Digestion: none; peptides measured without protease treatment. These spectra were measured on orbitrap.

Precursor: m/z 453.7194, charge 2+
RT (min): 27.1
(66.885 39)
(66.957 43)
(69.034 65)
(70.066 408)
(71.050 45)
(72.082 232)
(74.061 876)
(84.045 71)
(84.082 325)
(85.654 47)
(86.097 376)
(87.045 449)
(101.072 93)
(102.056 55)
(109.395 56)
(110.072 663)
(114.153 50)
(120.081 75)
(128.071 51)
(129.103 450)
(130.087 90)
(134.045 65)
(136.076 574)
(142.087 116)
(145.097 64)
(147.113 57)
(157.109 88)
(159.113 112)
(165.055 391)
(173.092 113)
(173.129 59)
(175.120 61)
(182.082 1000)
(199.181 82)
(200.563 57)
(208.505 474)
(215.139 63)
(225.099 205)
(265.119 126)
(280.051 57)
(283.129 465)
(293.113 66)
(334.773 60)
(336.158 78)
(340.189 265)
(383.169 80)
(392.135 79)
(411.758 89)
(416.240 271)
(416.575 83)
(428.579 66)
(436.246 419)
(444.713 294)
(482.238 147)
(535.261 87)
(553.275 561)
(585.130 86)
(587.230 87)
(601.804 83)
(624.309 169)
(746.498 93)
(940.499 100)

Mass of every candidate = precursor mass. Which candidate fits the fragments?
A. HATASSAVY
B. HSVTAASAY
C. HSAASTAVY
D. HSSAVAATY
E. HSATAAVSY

Answer: D
A count of matched b and y ions gives 1 for A, 2 for B, 2 for C, 7 for D and 2 for E.

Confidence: almost certain, 99%
Peak annotations: 72.082: imm(V), 74.061: imm(T), 110.072: imm(H), 136.076: imm(Y), 182.082: y1, 225.099: b2, 265.119: y2-H2O, 283.129: y2, 336.158: y3-H2O, 383.169: b4, 444.713: parent-H2O²⁺, 482.238: b5, 535.261: b6-H2O, 553.275: b6, 624.309: b7